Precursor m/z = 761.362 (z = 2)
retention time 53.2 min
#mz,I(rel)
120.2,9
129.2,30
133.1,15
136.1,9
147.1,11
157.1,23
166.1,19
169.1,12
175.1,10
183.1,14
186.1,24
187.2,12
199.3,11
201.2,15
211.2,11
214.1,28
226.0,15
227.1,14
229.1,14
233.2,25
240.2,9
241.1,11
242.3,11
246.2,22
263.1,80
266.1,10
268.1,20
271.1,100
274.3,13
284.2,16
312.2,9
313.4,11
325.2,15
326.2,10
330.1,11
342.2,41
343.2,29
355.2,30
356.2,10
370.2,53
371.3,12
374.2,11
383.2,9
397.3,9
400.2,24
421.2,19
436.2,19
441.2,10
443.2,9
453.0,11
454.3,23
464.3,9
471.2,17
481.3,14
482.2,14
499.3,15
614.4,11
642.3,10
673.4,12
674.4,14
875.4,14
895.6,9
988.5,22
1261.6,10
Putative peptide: FLC(+57.02)LLDGSNMSHK [fairly confident]
Bonds covered: 6 of 12
Precursor neutral mass: 1520.709 Da
Order taken from the database: F1-L2, D6-S11
Fragment annotation:
m/z 129.2: y1-H2O+
m/z 147.1: y1+
m/z 233.2: a2+
m/z 266.1: y2-H2O+
m/z 284.2: y2+
m/z 421.2: b3+
m/z 875.4: y8+
m/z 988.5: y9+
m/z 1261.6: y11+

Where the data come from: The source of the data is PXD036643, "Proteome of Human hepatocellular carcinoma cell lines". Organism: Homo sapiens. Conditions of this sample: run type: fraction series; strain: HCCLM3; material: cultured cells; health: hepatocellular carcinoma; medium: DMEM with 10% fetal bovine serum; extract: whole-cell lysate tryptic peptides, high-pH reversed-phase fractionated; fraction: 1. Digested with trypsin. The mass spectrometer used was Q Exactive HF, with HCD as the fragmentation method. MS2 resolution: low (0.5 m/z tolerance).